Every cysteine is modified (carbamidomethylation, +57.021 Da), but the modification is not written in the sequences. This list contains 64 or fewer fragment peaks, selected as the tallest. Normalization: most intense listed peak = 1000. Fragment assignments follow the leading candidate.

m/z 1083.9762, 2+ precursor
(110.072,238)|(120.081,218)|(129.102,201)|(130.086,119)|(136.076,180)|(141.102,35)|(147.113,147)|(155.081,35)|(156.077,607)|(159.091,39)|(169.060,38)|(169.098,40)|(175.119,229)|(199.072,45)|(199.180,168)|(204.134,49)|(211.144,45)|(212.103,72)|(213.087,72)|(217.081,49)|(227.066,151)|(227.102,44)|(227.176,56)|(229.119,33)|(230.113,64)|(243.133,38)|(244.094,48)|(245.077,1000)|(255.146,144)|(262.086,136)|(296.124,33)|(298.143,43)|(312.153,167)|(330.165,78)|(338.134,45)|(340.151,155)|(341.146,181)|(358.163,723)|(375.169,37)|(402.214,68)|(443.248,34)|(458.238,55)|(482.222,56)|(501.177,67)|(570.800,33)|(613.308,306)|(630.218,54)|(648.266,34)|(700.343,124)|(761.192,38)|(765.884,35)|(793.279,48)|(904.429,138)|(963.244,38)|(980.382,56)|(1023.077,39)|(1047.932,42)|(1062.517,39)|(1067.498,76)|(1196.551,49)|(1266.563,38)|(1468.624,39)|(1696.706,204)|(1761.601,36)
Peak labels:
y1	156.08
y2	255.15
y3	402.21
y5	613.31
y6	700.34
y8	904.43
y9	1067.50
y10	1196.55
y14	1696.71
b2	245.08
b3	358.16
b2-H2O	227.07
b3-H2O	340.15
a2	217.08
a3	330.17
int(LL-CO)	199.18
int(LP)	211.14
int(PN)	212.10
int(PD)	213.09
int(LL)	227.18
int(DL)	229.12
int(DQ)	244.09
int(PDQ)	341.15
int(PNFV)	458.24
int(PDQC)	501.18
int(PDQCE)	630.22
int(PDQCEY)	793.28
immonium H	110.07
immonium F	120.08
immonium Y	136.08
Potential peptides:
#1 EDLLPDQCEYGFSPNFVH 99%
Calculated mass: 2165.9364 Da; Precursor error: +0.7 ppm; Cleavages seen: 11 of 17; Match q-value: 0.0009; Neutral mass: 2165.938 Da

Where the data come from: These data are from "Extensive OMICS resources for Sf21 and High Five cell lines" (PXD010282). Species in the dataset: Spodoptera frugiperda and Trichoplusia ni. Conditions of this sample: strain: Sf21; material: cells; extract: tryptic peptides, high pH reversed-phase prefractionated; method: MaxQuant Andromeda peak list, HCD FTMS. The protein sample was treated with trypsin for digestion. Fragment m/z values are singly charged equivalents where a charge could be assigned, and as recorded otherwise.